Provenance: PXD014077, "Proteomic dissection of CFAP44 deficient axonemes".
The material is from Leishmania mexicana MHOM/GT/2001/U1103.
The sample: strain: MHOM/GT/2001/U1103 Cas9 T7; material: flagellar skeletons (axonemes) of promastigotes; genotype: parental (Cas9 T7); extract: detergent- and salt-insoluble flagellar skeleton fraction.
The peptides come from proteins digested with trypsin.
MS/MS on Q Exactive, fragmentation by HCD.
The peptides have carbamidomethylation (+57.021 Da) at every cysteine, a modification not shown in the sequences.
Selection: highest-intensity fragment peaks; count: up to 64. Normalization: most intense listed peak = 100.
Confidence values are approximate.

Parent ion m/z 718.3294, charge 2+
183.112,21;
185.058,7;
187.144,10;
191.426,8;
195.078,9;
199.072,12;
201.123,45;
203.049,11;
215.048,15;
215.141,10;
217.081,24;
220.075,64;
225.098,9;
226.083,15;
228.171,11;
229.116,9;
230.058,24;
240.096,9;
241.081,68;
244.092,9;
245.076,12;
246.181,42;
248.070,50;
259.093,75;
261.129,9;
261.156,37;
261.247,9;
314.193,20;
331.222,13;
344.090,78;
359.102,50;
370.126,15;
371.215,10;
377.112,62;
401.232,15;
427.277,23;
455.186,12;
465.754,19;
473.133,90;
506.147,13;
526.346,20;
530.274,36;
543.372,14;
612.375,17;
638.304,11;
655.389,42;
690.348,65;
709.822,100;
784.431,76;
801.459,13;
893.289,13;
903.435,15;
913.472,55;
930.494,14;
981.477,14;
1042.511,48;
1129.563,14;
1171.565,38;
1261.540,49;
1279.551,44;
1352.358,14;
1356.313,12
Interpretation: CSEEEEEVLRR
Probability: 99%
Elemental formula: C56H94N18O24S; Precursor mass error: +2.3 ppm; Explained intensity: 63%; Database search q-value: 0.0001; From protein: Uncharacterized protein (LMXM_12_0867, E9AP06); Position in protein: 220-230
Identified fragments: 331.222 y2+ | 543.372 y4+ | 801.459 y6+ | 401.232 y6++ | 930.494 y7+ | 465.754 y7++ | 530.274 y8++ | 638.304 y10++ | 248.070 b2+ | 377.112 b3+ | 506.147 b4+ | 893.289 b7+ | 1261.540 b10+ | 314.193 y2-NH3+ | 427.277 y3-NH3+ | 526.346 y4-NH3+ | 655.389 y5-NH3+ | 784.431 y6-NH3+ | 913.472 y7-NH3+ | 1042.511 y8-NH3+ | 1171.565 y9-NH3+ | 230.058 b2-H2O+ | 359.102 b3-H2O+ | 220.075 a2+ | 709.822 prec-NH3++ | 199.072 internal-SE-H2O | 201.123 internal-EV-CO | 217.081 internal-SE | 229.116 internal-EV | 241.081 internal-EE-H2O | 259.093 internal-EE